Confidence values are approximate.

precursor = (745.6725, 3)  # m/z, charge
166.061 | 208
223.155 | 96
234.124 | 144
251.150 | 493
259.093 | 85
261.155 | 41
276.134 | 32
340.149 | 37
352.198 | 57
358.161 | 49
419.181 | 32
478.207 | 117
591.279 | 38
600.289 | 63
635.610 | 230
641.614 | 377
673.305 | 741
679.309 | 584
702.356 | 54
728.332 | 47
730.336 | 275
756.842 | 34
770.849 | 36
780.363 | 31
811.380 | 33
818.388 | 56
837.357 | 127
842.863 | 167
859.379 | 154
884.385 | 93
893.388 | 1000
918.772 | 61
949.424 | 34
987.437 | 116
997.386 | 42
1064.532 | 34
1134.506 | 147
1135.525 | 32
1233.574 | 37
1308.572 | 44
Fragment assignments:
261.155: y2
352.198: internal IHT
419.181: y7^2
478.207: y4
641.614: y16^3
679.309: y17^3
756.842: y12^2
837.357: y7
842.863: y14^2
884.385: y15-H2O^2
893.388: y15^2
997.386: y8
Ranked matches:
1. [+43.0058]-RIHTGDRPYVC[+57.0215]PFDGC[+57.0215]NK: 0.90
Modifications: carbamylation on the N-terminus, carbamidomethylation on C11 and carbamidomethylation on C16
Precursor mass error: -6.8 ppm
Residues whose order the peaks leave open: G5-D6, R7-V10, P12-D14, G15-C16, N17-K18

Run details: Biological source: Homo sapiens. The spectra were recorded with HCD fragmentation.